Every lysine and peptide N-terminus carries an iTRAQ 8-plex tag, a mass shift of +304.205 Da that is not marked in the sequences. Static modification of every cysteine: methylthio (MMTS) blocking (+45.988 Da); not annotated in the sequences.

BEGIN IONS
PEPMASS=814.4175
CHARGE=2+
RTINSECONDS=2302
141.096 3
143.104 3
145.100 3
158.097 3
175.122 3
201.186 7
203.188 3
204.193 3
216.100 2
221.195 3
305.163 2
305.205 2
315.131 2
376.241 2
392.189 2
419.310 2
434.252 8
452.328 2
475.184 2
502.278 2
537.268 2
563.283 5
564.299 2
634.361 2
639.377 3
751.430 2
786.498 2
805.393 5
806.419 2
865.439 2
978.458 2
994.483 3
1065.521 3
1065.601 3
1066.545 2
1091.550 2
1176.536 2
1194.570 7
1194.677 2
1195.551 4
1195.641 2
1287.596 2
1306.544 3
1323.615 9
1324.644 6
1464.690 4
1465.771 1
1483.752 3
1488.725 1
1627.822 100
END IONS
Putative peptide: EEAENTLQSFR
Estimated confidence: 90%
Calculated monoisotopic mass: 1626.8156 Da | Explained intensity: 19% | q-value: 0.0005 | Neutral mass: 1626.820 Da | Residues the ladder does not order: N5-T6, Q8-F10
Peak labels:
175.12 y1
537.27 y4
865.44 y7
994.48 y8
1065.52 y9
1194.57 y10
434.25 b1
563.28 b2
978.46 b6
1091.55 b7
305.16 y2-NH3
392.19 y3-NH3
1176.54 y10-H2O
805.39 p-H2O++

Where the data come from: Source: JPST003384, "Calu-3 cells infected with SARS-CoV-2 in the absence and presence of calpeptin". The material is from Homo sapiens. The sample: strain: Calu-3; material: cells. Cleaved with trypsin. Acquired on TripleTOF 5600.